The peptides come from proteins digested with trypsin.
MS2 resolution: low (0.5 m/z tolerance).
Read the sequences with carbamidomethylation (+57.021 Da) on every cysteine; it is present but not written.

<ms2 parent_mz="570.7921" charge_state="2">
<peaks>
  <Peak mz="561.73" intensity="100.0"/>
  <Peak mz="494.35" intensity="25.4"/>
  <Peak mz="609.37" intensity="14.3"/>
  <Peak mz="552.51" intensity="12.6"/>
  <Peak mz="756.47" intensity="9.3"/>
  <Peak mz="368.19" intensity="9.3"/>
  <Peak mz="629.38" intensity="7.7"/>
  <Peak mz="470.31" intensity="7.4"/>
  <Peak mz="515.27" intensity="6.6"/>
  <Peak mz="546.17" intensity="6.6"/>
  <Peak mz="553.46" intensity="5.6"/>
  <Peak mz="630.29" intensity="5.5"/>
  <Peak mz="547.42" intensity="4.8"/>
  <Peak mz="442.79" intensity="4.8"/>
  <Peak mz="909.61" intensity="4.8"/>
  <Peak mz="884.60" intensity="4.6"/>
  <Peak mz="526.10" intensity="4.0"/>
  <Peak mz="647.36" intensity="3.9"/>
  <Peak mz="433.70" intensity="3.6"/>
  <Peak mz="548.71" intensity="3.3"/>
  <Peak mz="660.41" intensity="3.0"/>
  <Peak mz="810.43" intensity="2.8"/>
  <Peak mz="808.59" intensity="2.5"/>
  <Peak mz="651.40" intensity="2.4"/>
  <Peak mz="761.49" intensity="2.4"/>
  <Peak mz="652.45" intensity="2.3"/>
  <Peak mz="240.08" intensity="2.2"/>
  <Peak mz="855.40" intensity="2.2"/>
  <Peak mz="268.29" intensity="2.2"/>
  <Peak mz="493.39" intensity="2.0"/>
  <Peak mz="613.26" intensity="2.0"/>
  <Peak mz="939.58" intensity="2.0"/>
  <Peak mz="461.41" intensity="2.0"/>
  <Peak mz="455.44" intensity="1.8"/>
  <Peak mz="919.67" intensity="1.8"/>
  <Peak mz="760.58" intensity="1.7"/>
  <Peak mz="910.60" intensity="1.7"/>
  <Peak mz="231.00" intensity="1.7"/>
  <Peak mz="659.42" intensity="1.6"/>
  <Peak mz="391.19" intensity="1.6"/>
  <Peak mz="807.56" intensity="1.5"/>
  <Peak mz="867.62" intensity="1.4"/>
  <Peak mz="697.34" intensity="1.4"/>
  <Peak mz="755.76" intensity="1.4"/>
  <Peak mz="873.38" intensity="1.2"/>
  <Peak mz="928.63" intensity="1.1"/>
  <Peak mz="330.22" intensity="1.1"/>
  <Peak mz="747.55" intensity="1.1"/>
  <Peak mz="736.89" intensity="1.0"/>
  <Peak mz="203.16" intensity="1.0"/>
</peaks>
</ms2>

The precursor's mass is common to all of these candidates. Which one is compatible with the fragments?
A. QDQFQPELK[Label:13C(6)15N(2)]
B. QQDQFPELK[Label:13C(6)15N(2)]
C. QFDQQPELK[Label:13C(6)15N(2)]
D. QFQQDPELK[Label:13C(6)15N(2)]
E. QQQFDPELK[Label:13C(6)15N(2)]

Selected: E, QQQFDPELK[Label:13C(6)15N(2)]. Matched b and y ions: 4 for A, 6 for B, 6 for C, 6 for D and 8 for E.

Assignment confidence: 0.99
Annotated peaks:
  240.08 b2-NH3
  268.29 y2
  368.19 b3-NH3
  442.79 y7++
  494.35 y4
  515.27 b4-NH3
  561.73 prec-H2O++
  609.37 y5
  629.38 b5-H2O
  647.36 b5
  756.47 y6
  855.40 b7-H2O
  873.38 b7
  884.60 y7